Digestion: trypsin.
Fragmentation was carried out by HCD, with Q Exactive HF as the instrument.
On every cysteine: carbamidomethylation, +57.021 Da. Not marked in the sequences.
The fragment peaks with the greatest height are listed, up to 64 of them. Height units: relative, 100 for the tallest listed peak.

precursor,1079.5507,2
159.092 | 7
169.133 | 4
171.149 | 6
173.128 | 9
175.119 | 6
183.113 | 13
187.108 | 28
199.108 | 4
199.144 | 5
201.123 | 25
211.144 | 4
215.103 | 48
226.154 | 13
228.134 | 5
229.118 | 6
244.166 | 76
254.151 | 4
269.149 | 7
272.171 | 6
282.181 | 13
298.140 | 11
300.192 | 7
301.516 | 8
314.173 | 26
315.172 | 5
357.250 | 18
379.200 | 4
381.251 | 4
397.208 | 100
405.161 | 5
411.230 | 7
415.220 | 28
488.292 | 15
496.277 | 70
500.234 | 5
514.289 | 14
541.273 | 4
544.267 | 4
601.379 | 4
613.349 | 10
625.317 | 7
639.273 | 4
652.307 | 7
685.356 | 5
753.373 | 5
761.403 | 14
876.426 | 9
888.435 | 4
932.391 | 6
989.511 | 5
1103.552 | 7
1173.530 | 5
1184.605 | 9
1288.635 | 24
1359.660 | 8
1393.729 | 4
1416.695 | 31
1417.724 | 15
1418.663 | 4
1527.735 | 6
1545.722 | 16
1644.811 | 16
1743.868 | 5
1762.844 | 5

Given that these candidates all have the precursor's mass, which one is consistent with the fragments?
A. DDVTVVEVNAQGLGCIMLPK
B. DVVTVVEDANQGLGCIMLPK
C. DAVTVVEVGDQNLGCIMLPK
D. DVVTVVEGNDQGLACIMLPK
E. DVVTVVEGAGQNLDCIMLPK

DVVTVVEGAGQNLDCIMLPK, choice E. b and y ions that find a matching peak: 5 for A, 14 for B, 6 for C, 15 for D and 19 for E.

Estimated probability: 0.99
Peak identities: 171.149 internal-VV-28; 173.128 internal-VT-28; 183.113 internal-VT-18; 187.108 a2; 199.144 internal-VV; 201.123 internal-VT; 211.144 internal-LP; 215.103 b2; 226.154 y2-18; 228.134 internal-NL; 229.118 internal-VE; 244.166 y2; 282.181 internal-VVT-18; 300.192 internal-VVT; 314.173 b3; 357.250 y3; 397.208 b4-18; 405.161 internal-CIM; 415.220 b4; 488.292 y4; 496.277 b5-18; 514.289 b5; 601.379 y5; 613.349 b6; 761.403 y6; 876.426 y7; 989.511 y8; 1103.552 y9; 1288.635 y11; 1359.660 y12; 1416.695 y13; 1527.735 y14-18; 1545.722 y14; 1644.811 y15; 1743.868 y16